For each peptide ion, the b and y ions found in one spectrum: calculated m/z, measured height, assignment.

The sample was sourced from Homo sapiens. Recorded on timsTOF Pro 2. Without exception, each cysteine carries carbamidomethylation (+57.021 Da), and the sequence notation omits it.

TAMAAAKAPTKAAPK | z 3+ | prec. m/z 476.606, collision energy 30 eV
[244.166]=0.543 <y2>; [304.133]=0.333 <b3>; [308.195]=0.209 <y6++>;
[315.203]=0.276 <y3>; [323.173]=0.267 <b7++>; [375.170]=0.238 <b4>;
[386.240]=0.438 <y4>; [446.207]=0.428 <b5>; [456.287]=0.486 <y9++>;
[491.806]=0.486 <y10++>; [514.335]=0.305 <y5>; [527.324]=0.400 <y11++>;
[557.308]=0.371 <b12++>; [562.843]=0.409 <y12++>; [615.382]=0.352 <y6>;
[628.363]=0.467 <y13++>; [712.435]=1.000 <y7>; [783.472]=0.571 <y8>;
[911.567]=0.209 <y9>; [982.604]=0.200 <y10>; [1124.679]=0.105 <y12>

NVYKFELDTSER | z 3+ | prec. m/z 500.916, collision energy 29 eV
[391.194]=0.145 <y3>; [391.198]=0.159 <b6++>; [492.241]=0.580 <y4>;
[562.783]=1.000 <y9++>; [607.268]=0.870 <y5>; [652.345]=0.319 <b5>;
[720.352]=0.174 <y6>; [849.395]=0.304 <y7>; [996.463]=0.333 <y8>;
[1124.558]=0.304 <y9>

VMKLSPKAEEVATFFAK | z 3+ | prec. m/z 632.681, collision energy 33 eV
[472.295]=0.441 <b4>; [512.287]=0.390 <y4>; [557.302]=0.542 <b10++>;
[559.327]=0.932 <b5>; [613.334]=0.610 <y5>; [669.359]=0.458 <y12++>;
[684.372]=0.373 <y6>; [712.875]=0.610 <y13++>; [855.512]=0.712 <b8>;
[898.984]=0.186 <y16++>; [1041.525]=0.559 <y9>; [1112.562]=1.000 <y10>;
[1240.657]=0.356 <y11>; [1283.703]=0.763 <b12>

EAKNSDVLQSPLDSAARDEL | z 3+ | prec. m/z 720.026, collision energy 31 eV
[376.171]=0.109 <y3>; [532.273]=0.101 <y4>; [536.767]=0.388 <b10++>;
[543.775]=1.000 <y10++>; [587.291]=0.233 <y11++>; [603.310]=0.364 <y5>;
[645.284]=0.078 <b6>; [651.320]=0.202 <y12++>; [674.347]=0.202 <y6>;
[744.352]=0.155 <b7>; [761.379]=0.209 <y7>; [857.436]=0.240 <b8>;
[858.426]=0.194 <y16++>; [876.406]=0.171 <y8>; [985.495]=0.465 <b9>;
[1072.527]=0.202 <b10>; [1086.543]=0.101 <y10>; [1173.575]=0.326 <y11>;
[1301.633]=0.240 <y12>

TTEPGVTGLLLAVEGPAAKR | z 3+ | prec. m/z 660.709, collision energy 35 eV
[271.674]=1.000 <y5++>; [303.214]=0.367 <y2>; [374.251]=0.085 <y3>;
[414.240]=0.103 <y8++>; [445.288]=0.393 <y4>; [449.759]=0.410 <y9++>;
[506.301]=0.590 <y10++>; [542.341]=0.598 <y5>; [562.843]=0.530 <y11++>;
[599.362]=0.504 <y6>; [647.896]=0.350 <y13++>; [728.405]=0.214 <y7>;
[747.954]=0.367 <y15++>; [824.991]=0.214 <y17++>; [827.473]=0.171 <y8>;
[856.441]=0.094 <b9>; [889.512]=0.179 <y18++>; [898.510]=0.094 <y9>;
[1011.595]=0.299 <y10>; [1124.679]=0.291 <y11>; [1294.784]=0.085 <y13>

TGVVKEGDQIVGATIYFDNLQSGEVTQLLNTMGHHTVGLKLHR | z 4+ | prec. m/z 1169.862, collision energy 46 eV
[258.145]=0.544 <b3>; [357.213]=0.702 <b4>; [553.357]=0.526 <y4>;
[563.809]=0.438 <b11++>; [627.838]=0.193 <b13++>; [678.362]=0.474 <b14++>;
[734.904]=0.702 <b15++>; [1027.542]=0.631 <b10>; [1061.047]=0.895 <b20++>;
[1126.610]=0.930 <b11>; [1171.131]=1.000 <y21++>; [1183.632]=0.456 <b12>;
[1278.677]=0.649 <y23++>; [1392.240]=0.579 <y25++>; [1449.754]=0.772 <y26++>;
[1523.288]=0.807 <y27++>; [1604.820]=0.719 <y28++>; [1631.864]=0.597 <b16>

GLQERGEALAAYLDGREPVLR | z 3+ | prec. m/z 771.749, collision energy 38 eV
[288.203]=0.350 <y2>; [413.748]=1.000 <y7++>; [471.262]=0.252 <y8++>;
[484.324]=0.650 <y4>; [584.315]=0.214 <b5>; [613.367]=0.602 <y5>;
[680.373]=0.262 <y12++>; [769.468]=0.107 <y6>; [770.379]=0.097 <b7>;
[772.433]=0.622 <y14++>; [826.489]=0.437 <y7>; [841.416]=0.214 <b8>;
[915.461]=0.233 <b17++>; [954.500]=0.476 <b9>; [1013.521]=0.107 <b19++>;
[1070.063]=0.311 <b20++>; [1096.575]=0.233 <b11>; [1259.638]=0.097 <b12>;
[1487.749]=0.214 <b14>

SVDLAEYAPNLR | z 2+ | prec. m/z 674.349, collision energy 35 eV
[302.135]=0.836 <b3>; [415.219]=0.606 <b4>; [486.256]=0.918 <b5>;
[499.299]=0.328 <y4>; [570.336]=0.935 <y5>; [615.298]=0.164 <b6>;
[733.399]=0.164 <y6>; [862.442]=0.410 <y7>; [933.479]=1.000 <y8>;
[946.452]=0.361 <b9>

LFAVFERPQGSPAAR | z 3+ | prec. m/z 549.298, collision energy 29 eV
[261.160]=0.170 <b2>; [332.197]=0.096 <b3>; [392.209]=0.355 <y8++>;
[470.260]=0.519 <y9++>; [534.781]=0.600 <y10++>; [558.299]=0.363 <y6>;
[608.315]=0.911 <y11++>; [657.849]=0.355 <y12++>; [686.358]=0.333 <y7>;
[693.368]=1.000 <y13++>; [766.902]=0.363 <y14++>; [783.411]=0.348 <y8>

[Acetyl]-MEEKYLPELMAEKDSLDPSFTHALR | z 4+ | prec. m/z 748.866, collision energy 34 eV
[248.653]=0.109 <y4++>; [299.177]=0.123 <y5++>; [303.101]=0.061 <b2>;
[359.240]=0.226 <y3>; [372.711]=0.026 <y6++>; [416.227]=0.127 <y7++>;
[418.697]=0.186 <b6++>; [432.144]=0.087 <b3>; [464.754]=1.000 <y8++>;
[496.299]=0.026 <y4>; [522.267]=0.151 <y9++>; [560.238]=0.068 <b4>;
[597.347]=0.083 <y5>; [622.325]=0.141 <y11++>; [689.325]=0.064 <b11++>;
[723.302]=0.024 <b5>; [744.415]=0.024 <y6>; [808.407]=0.120 <y14++>;
[831.447]=0.071 <y7>; [836.386]=0.059 <b6>; [843.926]=0.106 <y15++>;
[909.446]=0.153 <y16++>; [928.500]=0.057 <y8>; [933.439]=0.033 <b7>;
[975.465]=0.191 <b16++>; [1032.979]=0.066 <b17++>; [1043.527]=0.109 <y9>;
[1062.481]=0.028 <b8>; [1079.036]=0.193 <y19++>; [1081.505]=0.054 <b18++>;
[1135.578]=0.097 <y20++>; [1281.157]=0.026 <y22++>; [1506.685]=0.026 <b12>

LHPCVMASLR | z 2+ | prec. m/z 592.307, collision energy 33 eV
[251.150]=0.224 <b2>; [375.235]=0.145 <y3>; [446.272]=0.283 <y4>;
[577.313]=0.224 <y5>; [676.381]=0.395 <y6>; [836.412]=0.237 <y7>;
[933.464]=1.000 <y8>